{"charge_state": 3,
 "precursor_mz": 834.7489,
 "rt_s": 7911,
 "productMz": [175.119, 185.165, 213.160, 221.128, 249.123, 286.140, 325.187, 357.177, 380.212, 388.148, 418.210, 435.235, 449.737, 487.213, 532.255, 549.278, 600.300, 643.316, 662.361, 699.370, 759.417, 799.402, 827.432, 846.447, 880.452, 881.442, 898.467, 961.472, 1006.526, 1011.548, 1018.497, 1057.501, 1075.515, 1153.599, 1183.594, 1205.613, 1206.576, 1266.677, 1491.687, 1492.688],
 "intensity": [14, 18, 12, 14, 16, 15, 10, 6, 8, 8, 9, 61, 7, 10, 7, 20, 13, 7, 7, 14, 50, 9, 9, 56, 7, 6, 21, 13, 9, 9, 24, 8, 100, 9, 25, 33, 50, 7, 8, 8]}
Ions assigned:
175.119: y1
185.165: a2
213.160: b2
286.140: int LGD
325.187: int PLN
357.177: int ALGD
380.212: y6^2
388.148: int SDGQ
418.210: y3-NH3
435.235: y3
532.255: y4-NH3
549.278: y4
600.300: b6
662.361: y5
699.370: b7
759.417: y6
827.432: b8
846.447: y7
880.452: b9-H2O
881.442: b9-NH3
898.467: b9
961.472: y8
1011.548: b10
1018.497: y9
1057.501: y10-H2O
1075.515: y10
1183.594: b12
1491.687: y14
1492.688: y14 13C
Putative peptide: IVSDGQVQALGDLMGGDSPLNPYR
Assignment confidence: 99%
Monoisotopic mass: 2501.2220 Da
Error: +1.1 ppm
Backbone bonds with an ion: 16 of 23
Protein match: Uncharacterized protein (Bd3604, Q6MHE5)
Protein's organism: Bdellovibrio bacteriovorus
Precursor neutral mass: 2501.225 Da

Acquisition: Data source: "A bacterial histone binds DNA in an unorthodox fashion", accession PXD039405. Sample details: organism: Bdellovibrio bacteriovorus; material: cells; extract: whole cell extract; method: Q Exactive, HCD, 120 min gradient. Cleavage enzyme: trypsin. Peptide fragmentation: HCD.